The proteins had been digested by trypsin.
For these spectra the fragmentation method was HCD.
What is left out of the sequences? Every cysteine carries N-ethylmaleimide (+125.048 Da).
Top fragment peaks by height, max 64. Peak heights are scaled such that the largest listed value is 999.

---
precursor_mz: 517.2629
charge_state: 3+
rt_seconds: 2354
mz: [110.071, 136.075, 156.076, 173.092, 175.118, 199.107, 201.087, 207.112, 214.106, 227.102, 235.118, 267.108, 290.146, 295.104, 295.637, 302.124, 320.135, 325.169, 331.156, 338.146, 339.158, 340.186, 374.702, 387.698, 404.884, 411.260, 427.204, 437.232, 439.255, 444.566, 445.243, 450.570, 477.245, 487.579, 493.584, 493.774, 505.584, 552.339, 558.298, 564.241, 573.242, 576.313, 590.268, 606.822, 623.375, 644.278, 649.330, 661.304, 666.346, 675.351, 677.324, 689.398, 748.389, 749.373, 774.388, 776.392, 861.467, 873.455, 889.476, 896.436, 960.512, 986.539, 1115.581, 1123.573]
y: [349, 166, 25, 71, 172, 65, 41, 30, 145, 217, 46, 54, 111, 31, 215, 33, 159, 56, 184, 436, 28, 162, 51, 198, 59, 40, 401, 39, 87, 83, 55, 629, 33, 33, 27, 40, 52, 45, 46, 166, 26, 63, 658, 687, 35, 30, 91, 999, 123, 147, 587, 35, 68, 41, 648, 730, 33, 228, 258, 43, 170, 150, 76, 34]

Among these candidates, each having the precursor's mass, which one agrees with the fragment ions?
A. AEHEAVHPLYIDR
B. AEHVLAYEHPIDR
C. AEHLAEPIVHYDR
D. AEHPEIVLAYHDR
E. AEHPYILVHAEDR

Candidate D.

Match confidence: 99%
Fragment assignments:
175.118  y1
290.146  y2
427.204  y3
214.106  y3++
590.268  y4
295.637  y4++
661.304  y5
331.156  y5++
774.388  y6
387.698  y6++
873.455  y7
437.232  y7++
986.539  y8
493.774  y8++
1115.581  y9
558.298  y9++
606.822  y10++
404.884  y10+++
675.351  y11++
450.570  y11+++
493.584  y12+++
201.087  b2
338.146  b3
564.241  b5
677.324  b6
776.392  b7
889.476  b8
445.243  b8++
960.512  b9
1123.573  b10
573.242  y4-NH3
644.278  y5-NH3
666.346  y11-H2O++
320.135  b3-H2O
173.092  a2
649.330  a6
199.107  int PE-CO
227.102  int PE
235.118  int HP
267.108  int EH
340.186  int PEI
439.255  int PEIV
477.245  int HPEI
552.339  int PEIVL
623.375  int PEIVLA
110.071  imm H
136.075  imm Y